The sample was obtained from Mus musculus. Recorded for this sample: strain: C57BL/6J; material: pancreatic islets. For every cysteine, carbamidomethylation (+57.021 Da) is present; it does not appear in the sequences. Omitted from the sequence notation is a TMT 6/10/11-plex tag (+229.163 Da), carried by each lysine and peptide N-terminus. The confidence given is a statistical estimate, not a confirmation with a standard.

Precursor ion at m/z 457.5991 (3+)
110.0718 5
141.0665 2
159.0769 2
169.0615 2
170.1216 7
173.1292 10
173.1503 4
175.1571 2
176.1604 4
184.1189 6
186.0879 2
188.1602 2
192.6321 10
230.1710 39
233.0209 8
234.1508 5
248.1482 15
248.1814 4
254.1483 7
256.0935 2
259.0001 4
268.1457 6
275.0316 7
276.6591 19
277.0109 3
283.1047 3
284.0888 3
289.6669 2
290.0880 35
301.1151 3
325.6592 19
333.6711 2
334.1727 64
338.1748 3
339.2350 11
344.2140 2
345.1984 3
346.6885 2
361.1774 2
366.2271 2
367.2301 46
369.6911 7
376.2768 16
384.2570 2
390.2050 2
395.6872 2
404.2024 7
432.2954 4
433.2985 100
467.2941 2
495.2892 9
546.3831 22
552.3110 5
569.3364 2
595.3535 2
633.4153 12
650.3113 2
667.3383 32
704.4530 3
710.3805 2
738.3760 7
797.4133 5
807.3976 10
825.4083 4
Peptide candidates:
#1 HQGN(+0.98)ASLGK: 99%
Precursor mass error: +2.6 ppm
Species: Mus musculus
Explained peaks:
- 376.2768: y1 +K
- 433.2985: y2 +G
- 546.3831: y3 +L
- 633.4153: y4 +S
- 704.4530: y5 +A
- 367.2301: b1 +H
- 184.1189: b1++
- 495.2892: b2 +Q
- 248.1482: b2++
- 552.3110: b3 +G
- 276.6591: b3++
- 667.3383: b4 +N(+0.98)
- 334.1727: b4++
- 738.3760: b5 +A
- 369.6911: b5++
- 825.4083: b6 +S
- 344.2140: y5-NH3++
- 268.1457: b3-NH3++
- 650.3113: b4-NH3
- 325.6592: b4-NH3++
- 361.1774: b5-NH3++
- 807.3976: b6-H2O
- 404.2024: b6-H2O++
- 339.2350: a1
- 467.2941: a2
- 710.3805: a5
- 797.4133: a6
- 141.0665: AS-H2O internal
- 159.0769: AS internal
- 186.0879: QG internal
- 301.1151: QGN(+0.98) internal
- 110.0718: imm. H
- 230.1710: intact tag